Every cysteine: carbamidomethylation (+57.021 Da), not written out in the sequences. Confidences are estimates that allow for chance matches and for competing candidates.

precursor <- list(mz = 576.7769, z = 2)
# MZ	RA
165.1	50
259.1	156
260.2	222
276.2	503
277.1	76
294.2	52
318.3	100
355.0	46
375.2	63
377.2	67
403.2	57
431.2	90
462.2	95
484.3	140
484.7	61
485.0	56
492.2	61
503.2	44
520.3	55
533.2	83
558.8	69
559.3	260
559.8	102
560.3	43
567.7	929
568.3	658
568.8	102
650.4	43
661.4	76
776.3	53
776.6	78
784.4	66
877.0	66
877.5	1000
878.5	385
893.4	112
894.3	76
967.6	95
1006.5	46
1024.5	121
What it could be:
* FQTDQASDIK - high, 99%
Mods: none | Elemental formula: C49H77N13O19 | Precursor mass error: -5.7 ppm | Explained intensity: 62% | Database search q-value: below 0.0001 | Organism: Prymnesium parvum
Peak labels:
259.1	b2-17
260.2	y2
276.2	b2
375.2	y3
377.2	b3
462.2	y4
492.2	b4
503.2	y9^2
533.2	y5
567.7	precursor-18^2
661.4	y6
776.3	y7
877.5	y8
878.5	y8+i
893.4	b8
894.3	b8+i
1006.5	b9

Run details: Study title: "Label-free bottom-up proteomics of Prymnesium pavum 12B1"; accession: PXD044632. Organism(s): Prymnesium parvum. The sample: strain: 12B1; material: lyophilized cell pellet; extract: tryptic peptides (urea/SDS lysate). Digestion enzyme: trypsin. Setup: Orbitrap Fusion, CID. The fragment scans are low resolution (about ±0.5 m/z).